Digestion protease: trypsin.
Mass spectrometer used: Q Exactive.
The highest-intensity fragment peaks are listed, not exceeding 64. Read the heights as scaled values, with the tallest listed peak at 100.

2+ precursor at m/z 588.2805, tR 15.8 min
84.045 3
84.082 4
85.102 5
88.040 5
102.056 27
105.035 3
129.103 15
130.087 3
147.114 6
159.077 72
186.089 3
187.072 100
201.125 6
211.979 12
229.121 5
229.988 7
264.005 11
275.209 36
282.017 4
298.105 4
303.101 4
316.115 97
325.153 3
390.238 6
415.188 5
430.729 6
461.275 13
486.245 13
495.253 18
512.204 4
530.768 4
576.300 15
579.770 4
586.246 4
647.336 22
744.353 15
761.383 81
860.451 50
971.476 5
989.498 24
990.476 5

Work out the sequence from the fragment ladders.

Precursor (2+) at m/z 588.2805: neutral mass 1174.546 Da.

y series, read from the C-terminus, starting from water plus a proton (19.018):
y1 147.114: +128.096 = K
y2 275.209: +128.095 = K
y3 390.238: +115.029 = D
y4 461.275: +71.037 = A
y5 576.300: +115.025 = D
y6 647.336: +71.036 = A
y7 761.383: +114.047 = N
y8 860.451: +99.068 = V
y9 989.498: +129.047 = E
Step from the final y ion to the whole peptide (MH+): 186.06 = possibly A + D, or E + G (order not shown)

Starting from a proton (1.007), the b series reads from the N-terminus:
b 187.072: +186.065 = possibly W, or A + D, or E + G (order not shown)
b 316.115: +129.043 = E
b 415.188: +99.073 = V

These singly charged ions give only part of the sequence: <186.065>EVNADADKK.

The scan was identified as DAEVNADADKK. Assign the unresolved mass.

DA accounts for the 186.065 gap (calc. 186.064).
The whole peptide comes to 1174.547 Da, against 1174.546 measured.

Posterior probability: 99%
Marked peaks: 84.05 is E-H2O immonium; 84.08 is K-NH3 immonium; 88.04 is a1; 102.06 is E immonium; 129.10 is y1-H2O; 130.09 is y1-NH3; 147.11 is y1; 159.08 is a2; 186.09 is int NA; 187.07 is b2; 201.13 is int EV-CO; 229.12 is int EV; 275.21 is y2; 298.11 is b3-H2O; 316.12 is b3; 390.24 is y3; 415.19 is b4; 430.73 is y8(2+); 461.28 is y4; 486.25 is y9-H2O(2+); 495.25 is y9(2+); 512.20 is b5-NH3; 530.77 is y10(2+); 576.30 is y5; 579.77 is precursor-NH3(2+); 647.34 is y6; 744.35 is y7-NH3; 761.38 is y7; 860.45 is y8; 971.48 is y9-H2O; 989.50 is y9